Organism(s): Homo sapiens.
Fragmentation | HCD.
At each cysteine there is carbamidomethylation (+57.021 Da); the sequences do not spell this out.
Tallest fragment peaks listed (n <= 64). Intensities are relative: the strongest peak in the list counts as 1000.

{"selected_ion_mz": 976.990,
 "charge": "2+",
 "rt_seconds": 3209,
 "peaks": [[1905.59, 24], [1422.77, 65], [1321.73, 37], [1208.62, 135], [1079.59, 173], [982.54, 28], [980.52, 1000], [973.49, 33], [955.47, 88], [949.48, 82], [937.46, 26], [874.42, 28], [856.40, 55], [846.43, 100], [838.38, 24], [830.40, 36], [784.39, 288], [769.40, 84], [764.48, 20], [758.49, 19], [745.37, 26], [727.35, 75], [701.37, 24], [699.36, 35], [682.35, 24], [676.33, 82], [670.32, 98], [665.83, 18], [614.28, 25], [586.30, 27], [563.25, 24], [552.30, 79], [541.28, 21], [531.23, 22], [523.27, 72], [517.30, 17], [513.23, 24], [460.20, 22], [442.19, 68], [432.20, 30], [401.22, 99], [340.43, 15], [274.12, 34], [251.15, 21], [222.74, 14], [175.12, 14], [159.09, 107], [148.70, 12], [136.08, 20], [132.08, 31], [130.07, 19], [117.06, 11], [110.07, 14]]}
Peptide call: WSWATLEVPVPTGQPER
Match confidence: 90%
Modified residues: none
Molecular formula: C90H133N23O26
Calculated mass: 1951.9792 Da
Matched intensity: 72%
From protein: Phosphatidate phosphatase LPIN3 (LPIN3, Q9BQK8)
Position in protein: 346-362
Precursor neutral mass: 1951.965 Da
Stretches of unproven order: W1-S2, P9-V10, P11-T12, G13-Q14, P15-E16
Marked peaks: 159.09 W immonium; 175.12 y1; 274.12 b2; 401.22 y3; 432.20 a3; 442.19 b3-H2O; 460.20 b3; 513.23 b4-H2O; 531.23 b4; 586.30 y5; 614.28 b5-H2O; 670.32 y6-NH3; 727.35 b6-H2O; 745.37 b6; 784.39 y7; 856.40 b7-H2O; 874.42 b7; 955.47 b8-H2O; 973.49 b8; 980.52 y9; 1079.59 y10; 1208.62 y11; 1321.73 y12; 1422.77 y13